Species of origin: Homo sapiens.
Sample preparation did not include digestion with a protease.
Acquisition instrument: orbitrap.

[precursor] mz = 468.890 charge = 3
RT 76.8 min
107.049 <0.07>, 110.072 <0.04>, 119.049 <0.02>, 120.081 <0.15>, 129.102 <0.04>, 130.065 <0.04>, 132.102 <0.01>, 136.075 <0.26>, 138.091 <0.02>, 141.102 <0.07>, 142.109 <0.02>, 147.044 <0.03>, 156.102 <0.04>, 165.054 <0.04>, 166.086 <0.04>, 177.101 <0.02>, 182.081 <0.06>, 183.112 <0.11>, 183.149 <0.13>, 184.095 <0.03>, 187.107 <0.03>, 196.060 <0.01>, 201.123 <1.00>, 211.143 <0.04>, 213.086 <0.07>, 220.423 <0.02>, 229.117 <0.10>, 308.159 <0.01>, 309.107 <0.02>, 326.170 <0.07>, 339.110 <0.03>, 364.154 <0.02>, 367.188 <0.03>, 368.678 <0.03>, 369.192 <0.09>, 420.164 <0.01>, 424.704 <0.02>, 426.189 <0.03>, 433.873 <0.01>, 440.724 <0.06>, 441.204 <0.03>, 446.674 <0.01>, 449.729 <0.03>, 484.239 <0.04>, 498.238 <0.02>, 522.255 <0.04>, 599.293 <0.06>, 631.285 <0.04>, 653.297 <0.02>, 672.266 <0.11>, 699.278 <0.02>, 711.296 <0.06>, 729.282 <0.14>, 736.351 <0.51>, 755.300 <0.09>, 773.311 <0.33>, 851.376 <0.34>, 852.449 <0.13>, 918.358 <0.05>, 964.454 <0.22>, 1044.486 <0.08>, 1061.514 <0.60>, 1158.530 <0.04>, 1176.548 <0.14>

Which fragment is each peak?
201.123: a2 | 1061.514: y8 | 736.351: y5 | 851.376: y6 | 136.075: imm Y | 964.454: y7 | 120.081: imm F | 1176.548: y9 | 183.149: internal PL-CO | 229.117: b2 | 1044.486: y8-NH3 | 213.086: internal DP | 326.170: internal LDP | 599.293: y4 | 182.081: y1 | 1158.530: y9-H2O | 211.143: internal PL | 110.072: imm H | 522.255: y8-H2O 2+ | 441.204: b4 | 368.678: y5 2+ | 426.189: y6 2+

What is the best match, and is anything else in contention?
#1 DLDPLDHRNFY (confidence 99%)

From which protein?
[F-actin]-monooxygenase MICAL2 (MICAL2, O94851), residues 40 to 50.